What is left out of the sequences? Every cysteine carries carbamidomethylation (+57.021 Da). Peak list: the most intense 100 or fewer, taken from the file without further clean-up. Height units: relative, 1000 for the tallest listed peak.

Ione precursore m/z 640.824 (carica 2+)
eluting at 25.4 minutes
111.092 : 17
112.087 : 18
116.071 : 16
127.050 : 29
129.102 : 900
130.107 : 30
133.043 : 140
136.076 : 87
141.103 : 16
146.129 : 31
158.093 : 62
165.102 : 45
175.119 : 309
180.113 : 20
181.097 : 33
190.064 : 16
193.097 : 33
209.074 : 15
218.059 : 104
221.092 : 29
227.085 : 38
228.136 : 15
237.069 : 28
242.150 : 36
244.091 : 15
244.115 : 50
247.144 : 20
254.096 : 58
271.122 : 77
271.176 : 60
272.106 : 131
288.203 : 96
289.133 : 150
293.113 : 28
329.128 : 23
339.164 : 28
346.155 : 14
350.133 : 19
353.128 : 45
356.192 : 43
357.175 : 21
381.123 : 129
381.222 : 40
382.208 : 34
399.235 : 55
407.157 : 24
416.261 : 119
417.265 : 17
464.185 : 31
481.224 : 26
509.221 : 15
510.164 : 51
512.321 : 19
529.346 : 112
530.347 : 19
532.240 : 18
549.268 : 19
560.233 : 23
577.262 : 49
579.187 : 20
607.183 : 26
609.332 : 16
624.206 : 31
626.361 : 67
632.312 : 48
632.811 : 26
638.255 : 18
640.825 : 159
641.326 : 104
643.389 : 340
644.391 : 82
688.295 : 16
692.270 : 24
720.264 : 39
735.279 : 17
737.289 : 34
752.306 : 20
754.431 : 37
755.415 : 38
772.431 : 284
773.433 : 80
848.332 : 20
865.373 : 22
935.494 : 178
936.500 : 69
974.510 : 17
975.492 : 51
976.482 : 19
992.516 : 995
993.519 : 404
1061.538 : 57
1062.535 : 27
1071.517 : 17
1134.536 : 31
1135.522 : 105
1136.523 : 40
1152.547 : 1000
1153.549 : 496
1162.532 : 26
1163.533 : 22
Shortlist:
* KCGYENLQLR - almost certain, 99%
Modifications: only the fixed ones
Elemental formula: C54H89N17O17S
Calculated mass: 1279.6343 Da
Bond coverage: 9 of 9
Explained peaks:
  1152.547 y(9)
  992.516 y(8)
  1153.549 y(9)+i
  993.519 y(8)+i
  643.389 y(5)
  175.119 y(1)
  772.431 y(6)
  935.494 y(7)
  640.825 parent²⁺
  289.133 b(2)
  133.043 imm. C(cam)
  272.106 b(2)-NH3
  381.123 internal CGY
  416.261 y(3)
  529.346 y(4)
  1135.522 y(9)-NH3
  641.326 parent²⁺+i
  218.059 internal CG
  288.203 y(2)
  136.076 imm. Y
  644.391 y(5)+i
  773.433 y(6)+i
  271.122 b(2)-H2O
  936.500 y(7)+i
  626.361 y(5)-NH3
  158.093 y(1)-NH3
  271.176 y(2)-NH3
  399.235 y(3)-NH3
  975.492 y(8)-NH3
  510.164 internal CGYE
  632.312 parent-NH3²⁺
  356.192 internal NLQ
  1136.523 y(9)-NH3+i
  242.150 internal LQ
  193.097 internal GY-CO
  1134.536 y(9)-H2O
  221.092 internal GY
  293.113 internal YE
  339.164 internal ENL-H2O
  481.224 a(4)
  632.811 parent-NH3²⁺+i
  407.157 internal YEN
  329.128 b(3)-NH3
  357.175 internal ENL
  752.306 b(6)
  350.133 internal GYE
  512.321 y(4)-NH3
  530.347 y(4)+i
  112.087 imm. R-NH3
  638.255 b(5)
  417.265 y(3)+i
  735.279 b(6)-NH3
  974.510 y(8)-H2O
  190.064 internal CG-CO
  228.136 internal NL
  244.091 internal EN
  509.221 b(4)
  346.155 b(3)

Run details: The technique used to fragment the peptides was HCD. Material: synthetic peptides.